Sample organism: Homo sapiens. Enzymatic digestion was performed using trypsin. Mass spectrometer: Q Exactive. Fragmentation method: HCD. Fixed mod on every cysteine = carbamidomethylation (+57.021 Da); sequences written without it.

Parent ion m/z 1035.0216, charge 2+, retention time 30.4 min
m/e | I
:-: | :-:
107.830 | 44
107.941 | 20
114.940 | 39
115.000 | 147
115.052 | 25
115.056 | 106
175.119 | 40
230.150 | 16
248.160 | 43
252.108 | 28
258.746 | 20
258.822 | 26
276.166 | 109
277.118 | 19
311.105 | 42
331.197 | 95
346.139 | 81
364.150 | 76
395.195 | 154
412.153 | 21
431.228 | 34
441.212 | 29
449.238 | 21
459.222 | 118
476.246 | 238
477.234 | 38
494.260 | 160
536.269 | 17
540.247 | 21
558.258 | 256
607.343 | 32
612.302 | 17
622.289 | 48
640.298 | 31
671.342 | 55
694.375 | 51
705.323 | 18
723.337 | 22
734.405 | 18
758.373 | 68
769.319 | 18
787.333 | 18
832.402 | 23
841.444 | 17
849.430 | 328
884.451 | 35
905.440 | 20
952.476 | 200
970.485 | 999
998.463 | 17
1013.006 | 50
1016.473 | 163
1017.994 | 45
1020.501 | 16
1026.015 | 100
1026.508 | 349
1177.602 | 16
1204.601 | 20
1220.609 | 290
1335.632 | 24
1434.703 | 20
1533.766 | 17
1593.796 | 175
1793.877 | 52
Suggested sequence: NHQRVVDSLQTSLDAETR, near certain
Calculated monoisotopic mass: 2068.0297 Da
Cleavages seen: 10 of 17
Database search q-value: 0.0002
Observed mass: 2068.029 Da
Residues whose order the peaks leave open: N1-H2, Q3-R4, S8-L9, T11-D14, A15-E16
Ions assigned: y1 (175.119), y2 (276.166), y4 (476.246), y9 (1020.501), y11 (1220.609), y12 (1335.632), y13 (1434.703), y14 (1533.766), b2 (252.108), b4 (536.269), b6 (734.405), b7 (849.430), b10 (1177.602), b14 (1593.796), b16 (1793.877), y4-NH3 (459.222), b7-NH3 (832.402), precursor-H2O^2+ (1026.015), precursor-NH3^2+ (1026.508)